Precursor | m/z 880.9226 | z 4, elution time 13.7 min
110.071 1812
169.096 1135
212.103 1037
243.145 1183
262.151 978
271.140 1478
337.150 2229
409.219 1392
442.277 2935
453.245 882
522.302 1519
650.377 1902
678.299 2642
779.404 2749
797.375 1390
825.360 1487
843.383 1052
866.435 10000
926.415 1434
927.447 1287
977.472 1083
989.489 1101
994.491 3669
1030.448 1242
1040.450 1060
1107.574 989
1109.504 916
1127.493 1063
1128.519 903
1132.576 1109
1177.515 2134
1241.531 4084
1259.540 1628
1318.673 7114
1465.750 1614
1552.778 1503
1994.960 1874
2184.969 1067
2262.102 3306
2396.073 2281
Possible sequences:
#1 EPQGFHFTNSNPAVSAFHSFPNLQSEQLFSR, probability 90%
Elemental formula: C159H226N44O48
Neutral mass: 3519.661 Da
Marked peaks: {"110.07": "immonium H", "169.10": "PA internal", "212.10": "NP internal", "262.15": "y2", "337.15": "b3-H2O", "409.22": "y3", "453.25": "PNLQ internal", "522.30": "y4", "678.30": "b6-H2O", "779.40": "y6", "825.36": "b7-H2O", "843.38": "b7", "866.44": "y7", "926.42": "b8-H2O", "977.47": "y8-NH3", "994.49": "y8", "1040.45": "b9-H2O", "1107.57": "y9", "1127.49": "b10-H2O", "1241.53": "b11-H2O", "1259.54": "b11", "1318.67": "y11", "1465.75": "y12", "1552.78": "y13", "1994.96": "y17", "2184.97": "b20-H2O", "2262.10": "y20", "2396.07": "b22-H2O"}

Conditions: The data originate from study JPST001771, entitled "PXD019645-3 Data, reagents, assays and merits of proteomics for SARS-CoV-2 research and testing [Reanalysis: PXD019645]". Conditions of this sample: material: cells. Proteolysis was carried out with trypsin. Instrument = Orbitrap Fusion Lumos.